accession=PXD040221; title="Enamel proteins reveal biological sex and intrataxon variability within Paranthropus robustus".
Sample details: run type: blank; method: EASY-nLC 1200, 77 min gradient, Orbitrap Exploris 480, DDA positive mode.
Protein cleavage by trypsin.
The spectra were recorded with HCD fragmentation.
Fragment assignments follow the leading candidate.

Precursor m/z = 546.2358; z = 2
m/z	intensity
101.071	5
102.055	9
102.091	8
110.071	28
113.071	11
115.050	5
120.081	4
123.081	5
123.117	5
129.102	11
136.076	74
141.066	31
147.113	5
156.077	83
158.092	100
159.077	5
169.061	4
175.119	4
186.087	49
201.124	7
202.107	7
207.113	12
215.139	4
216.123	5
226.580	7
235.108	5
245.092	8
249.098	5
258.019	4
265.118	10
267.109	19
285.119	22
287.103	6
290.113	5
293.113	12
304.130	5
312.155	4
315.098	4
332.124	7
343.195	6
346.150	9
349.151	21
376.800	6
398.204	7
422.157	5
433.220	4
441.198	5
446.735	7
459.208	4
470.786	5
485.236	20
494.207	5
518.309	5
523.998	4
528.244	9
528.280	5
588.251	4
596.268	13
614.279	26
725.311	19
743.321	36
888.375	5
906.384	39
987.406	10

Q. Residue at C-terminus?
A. Histidine, H.

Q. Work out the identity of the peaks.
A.
y1 156.077
y2 285.119
y3 398.204
y4 485.236
y5 614.279
y6 743.321
y7 906.384
b2 186.087
b3 349.151
y2-H2O 267.109
y5-H2O 596.268
y6-H2O 725.311
y7-H2O 888.375
b2-NH3 169.061
b3-NH3 332.124
a2 158.092
SL internal 201.124
AY-CO internal 207.113
AY internal 235.108
YE-CO internal 265.118
YE internal 293.113
YEE internal 422.157
EESL internal 459.208
imm E 102.055
imm H 110.071
imm Y 136.076

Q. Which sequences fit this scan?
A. NAYEESLEH
Match probability: 99%
Alternatives: none

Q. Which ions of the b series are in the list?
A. b2 and b3.